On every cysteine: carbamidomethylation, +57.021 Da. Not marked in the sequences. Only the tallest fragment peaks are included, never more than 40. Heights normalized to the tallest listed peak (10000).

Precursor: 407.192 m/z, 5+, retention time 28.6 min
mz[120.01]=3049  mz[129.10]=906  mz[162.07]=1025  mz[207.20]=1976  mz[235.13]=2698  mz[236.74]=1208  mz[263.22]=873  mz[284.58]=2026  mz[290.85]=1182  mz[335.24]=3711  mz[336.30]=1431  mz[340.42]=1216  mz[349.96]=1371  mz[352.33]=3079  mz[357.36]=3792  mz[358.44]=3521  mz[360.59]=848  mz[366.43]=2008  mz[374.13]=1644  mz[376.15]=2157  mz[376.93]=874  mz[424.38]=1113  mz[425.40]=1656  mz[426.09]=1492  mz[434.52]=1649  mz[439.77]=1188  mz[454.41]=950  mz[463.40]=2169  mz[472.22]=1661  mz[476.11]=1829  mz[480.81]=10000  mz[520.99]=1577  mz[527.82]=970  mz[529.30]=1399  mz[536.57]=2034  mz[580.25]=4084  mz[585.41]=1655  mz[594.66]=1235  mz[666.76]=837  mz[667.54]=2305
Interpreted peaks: 480.81 b8^2+ | 335.24 y2 | 120.01 immonium F | 463.40 y7^2+ | 366.43 y5^2+ | 472.22 y3 | 529.30 y4 | 349.96 b6^2+ | 594.66 y9^2+ | 236.74 y3^2+ | 424.38 b4-NH3
Sequence: LGRNEKFDFGHW[Oxidation]GHCR - 50% / LGRNEKFDFGH[Oxidation]WGHCR - 25% / other - 25%
Same sequence; the site is what is uncertain.

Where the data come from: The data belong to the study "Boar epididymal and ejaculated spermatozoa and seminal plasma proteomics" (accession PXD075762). Organism: Sus scrofa domesticus. Digestion was done with trypsin. Acquisition details: instrument LTQ Orbitrap Velos, fragmentation CID. Fragment tolerance: 0.5 m/z.